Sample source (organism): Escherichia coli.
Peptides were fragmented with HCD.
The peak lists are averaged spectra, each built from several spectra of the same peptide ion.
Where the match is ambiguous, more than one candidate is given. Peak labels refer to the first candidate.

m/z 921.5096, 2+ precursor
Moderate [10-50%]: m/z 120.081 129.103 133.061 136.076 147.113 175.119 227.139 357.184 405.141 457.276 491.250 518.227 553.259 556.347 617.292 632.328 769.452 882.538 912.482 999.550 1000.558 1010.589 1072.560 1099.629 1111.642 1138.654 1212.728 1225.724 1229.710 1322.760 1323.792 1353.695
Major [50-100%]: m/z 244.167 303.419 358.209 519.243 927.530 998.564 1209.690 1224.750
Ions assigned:
147.113	y(1)
244.167	y(2)
358.209	y(3)
457.276	y(4)
556.347	y(5)
769.452	y(7)
882.538	y(8)
1010.589	y(9)
1138.654	y(10)
1209.690	y(11)
1322.760	y(12)
357.184	b(3)
227.139	y(2)-NH3
129.103	a(1)
912.482	parent-H2O++
136.076	imm Y
Proposed peptide: [Carbamyl]-LAEYIAQQLNVVVNPK 99%
Formula: C83H136N22O25
Calculated monoisotopic mass: 1841.0047 Da
Matched intensity: 38%
Stretches of unproven order: L1-E3, N10-V11